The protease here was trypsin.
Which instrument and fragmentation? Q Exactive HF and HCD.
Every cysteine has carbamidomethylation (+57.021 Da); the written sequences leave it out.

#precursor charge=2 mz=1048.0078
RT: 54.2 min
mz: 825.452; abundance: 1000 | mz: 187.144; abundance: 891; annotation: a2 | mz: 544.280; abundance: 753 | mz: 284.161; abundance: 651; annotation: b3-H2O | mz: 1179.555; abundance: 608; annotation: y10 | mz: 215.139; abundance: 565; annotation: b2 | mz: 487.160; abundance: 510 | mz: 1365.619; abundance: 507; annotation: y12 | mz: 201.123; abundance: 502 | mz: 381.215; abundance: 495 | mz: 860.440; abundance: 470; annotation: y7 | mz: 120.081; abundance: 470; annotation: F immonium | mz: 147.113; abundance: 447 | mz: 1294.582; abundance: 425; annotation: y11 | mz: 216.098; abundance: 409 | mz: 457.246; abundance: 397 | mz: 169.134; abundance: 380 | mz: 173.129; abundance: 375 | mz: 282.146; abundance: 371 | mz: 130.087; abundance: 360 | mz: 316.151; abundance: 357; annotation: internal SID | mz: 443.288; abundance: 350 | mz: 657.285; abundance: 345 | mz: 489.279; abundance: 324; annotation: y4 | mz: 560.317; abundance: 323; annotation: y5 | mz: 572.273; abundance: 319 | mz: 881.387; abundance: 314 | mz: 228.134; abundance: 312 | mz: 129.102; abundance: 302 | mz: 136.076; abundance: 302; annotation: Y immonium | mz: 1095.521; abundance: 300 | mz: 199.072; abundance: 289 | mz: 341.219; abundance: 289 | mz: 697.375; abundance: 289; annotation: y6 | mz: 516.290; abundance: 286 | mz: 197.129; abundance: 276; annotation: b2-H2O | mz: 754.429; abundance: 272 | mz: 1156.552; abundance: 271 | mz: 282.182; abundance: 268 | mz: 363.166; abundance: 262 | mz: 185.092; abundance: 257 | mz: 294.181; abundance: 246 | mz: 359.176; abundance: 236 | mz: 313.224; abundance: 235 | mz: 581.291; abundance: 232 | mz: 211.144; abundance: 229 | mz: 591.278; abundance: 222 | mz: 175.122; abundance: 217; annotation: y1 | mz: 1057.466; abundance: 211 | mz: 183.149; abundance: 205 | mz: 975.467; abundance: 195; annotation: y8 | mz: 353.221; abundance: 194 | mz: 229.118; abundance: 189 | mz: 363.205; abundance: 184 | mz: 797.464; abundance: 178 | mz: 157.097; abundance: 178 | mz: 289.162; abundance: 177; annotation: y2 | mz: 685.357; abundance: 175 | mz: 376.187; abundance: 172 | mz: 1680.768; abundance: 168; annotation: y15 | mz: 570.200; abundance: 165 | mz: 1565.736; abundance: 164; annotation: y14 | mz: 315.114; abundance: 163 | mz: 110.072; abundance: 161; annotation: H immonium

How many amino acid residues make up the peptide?
19 amino acid residues.

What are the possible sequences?
- TISIDSLADGFDYHASINR, probability 99%

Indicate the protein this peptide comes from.
Ribosome-associated complex subunit SSZ1 (SSZ1, P38788), residues 280 to 298.